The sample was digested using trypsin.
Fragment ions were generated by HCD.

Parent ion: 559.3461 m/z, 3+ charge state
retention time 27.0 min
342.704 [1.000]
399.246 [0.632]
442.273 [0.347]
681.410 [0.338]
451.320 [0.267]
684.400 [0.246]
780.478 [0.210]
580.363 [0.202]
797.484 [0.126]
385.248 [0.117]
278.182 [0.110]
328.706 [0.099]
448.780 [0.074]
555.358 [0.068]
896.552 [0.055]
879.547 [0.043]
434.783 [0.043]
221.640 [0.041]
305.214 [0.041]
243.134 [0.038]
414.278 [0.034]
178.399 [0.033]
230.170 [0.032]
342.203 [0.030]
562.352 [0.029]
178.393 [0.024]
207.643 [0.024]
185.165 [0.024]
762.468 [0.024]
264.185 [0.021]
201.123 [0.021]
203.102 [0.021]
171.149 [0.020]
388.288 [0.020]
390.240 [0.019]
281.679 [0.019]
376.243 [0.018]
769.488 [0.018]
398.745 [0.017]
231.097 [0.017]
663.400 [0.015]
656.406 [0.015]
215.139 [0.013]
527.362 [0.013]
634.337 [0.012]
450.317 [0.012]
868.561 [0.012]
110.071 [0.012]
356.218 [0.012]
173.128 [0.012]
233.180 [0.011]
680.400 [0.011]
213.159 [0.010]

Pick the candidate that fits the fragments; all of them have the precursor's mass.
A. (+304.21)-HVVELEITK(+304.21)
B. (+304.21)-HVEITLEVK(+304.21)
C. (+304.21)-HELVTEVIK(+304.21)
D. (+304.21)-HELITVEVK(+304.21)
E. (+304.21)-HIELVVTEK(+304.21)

(+304.21)-HIELVVTEK(+304.21), option E. Ion matches (b and y): 3 for A, 3 for B, 5 for C, 8 for D and 15 for E.

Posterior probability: 0.99
Annotated peaks:
b3(2+): 342.70
b4(2+): 399.25
b1: 442.27
y3: 681.41
y1: 451.32
b3: 684.40
y4: 780.48
y2: 580.36
b4: 797.48
b2(2+): 278.18
b5(2+): 448.78
b2: 555.36
b5: 896.55
y5: 879.55
b1(2+): 221.64
tag ion: 305.21
int. IE: 243.13
a1: 414.28
int. ELV: 342.20
y2-18: 562.35
int. LV-28: 185.17
y4-18: 762.47
int. VT: 201.12
int. TE-28: 203.10
b4-18(2+): 390.24
y2-18(2+): 281.68
a4: 769.49
int. TE: 231.10
y3-18: 663.40
a3: 656.41
int. IE-28: 215.14
a2: 527.36
a5: 868.56
H immonium: 110.07
int. IEL: 356.22
int. VT-28: 173.13
int. LV: 213.16